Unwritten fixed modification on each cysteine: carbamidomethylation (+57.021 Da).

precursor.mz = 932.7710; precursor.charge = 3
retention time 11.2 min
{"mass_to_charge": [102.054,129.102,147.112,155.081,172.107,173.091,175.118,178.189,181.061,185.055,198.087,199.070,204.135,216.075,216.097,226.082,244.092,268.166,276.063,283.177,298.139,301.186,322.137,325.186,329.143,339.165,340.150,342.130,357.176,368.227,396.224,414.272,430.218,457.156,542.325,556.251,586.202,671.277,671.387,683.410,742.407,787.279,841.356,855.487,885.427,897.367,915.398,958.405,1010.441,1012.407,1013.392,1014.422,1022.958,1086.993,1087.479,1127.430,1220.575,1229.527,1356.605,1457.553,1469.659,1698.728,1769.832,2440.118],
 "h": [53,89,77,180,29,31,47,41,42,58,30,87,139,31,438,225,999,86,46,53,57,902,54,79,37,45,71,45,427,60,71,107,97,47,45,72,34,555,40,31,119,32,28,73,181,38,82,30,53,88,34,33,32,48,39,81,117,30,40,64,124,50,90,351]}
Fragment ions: 147.112: y1, 204.135: y2, 301.186: y3, 414.272: y4, 542.325: y5, 742.407: y7, 855.487: y8, 1769.832: y16, 885.427: y16^2, 1022.958: y18^2, 1086.993: y20^2, 2440.118: y23, 1220.575: y23^2, 244.092: b2, 357.176: b3, 129.102: y1-H2O, 283.177: y3-H2O, 226.082: b2-H2O, 339.165: b3-H2O, 340.150: b3-NH3, 216.097: a2, 155.081: int PG, 268.166: int IPG, 276.063: int CD, 325.186: int PGLG, 329.143: int AEQ, 342.130: int DPE, 396.224: int QLPG, 457.156: int DPED, 556.251: int PGLGAC, 586.202: int PEDDE, 102.054: imm E
Call: NEIPGLGACDPEDDESNKLAEQLPGK
ID confidence: 90%
Also possible: none
Calculated mass: 2795.2920 Da; Intensity explained: 72%; Backbone bonds with an ion: 12 of 25; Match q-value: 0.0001; Order not fixed by the main ion series: N1-E2, P4-L6, G7-A8, C9-D10, P11-K18, A20-E21

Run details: The digest was prepared with trypsin. The instrument was Orbitrap Fusion Lumos.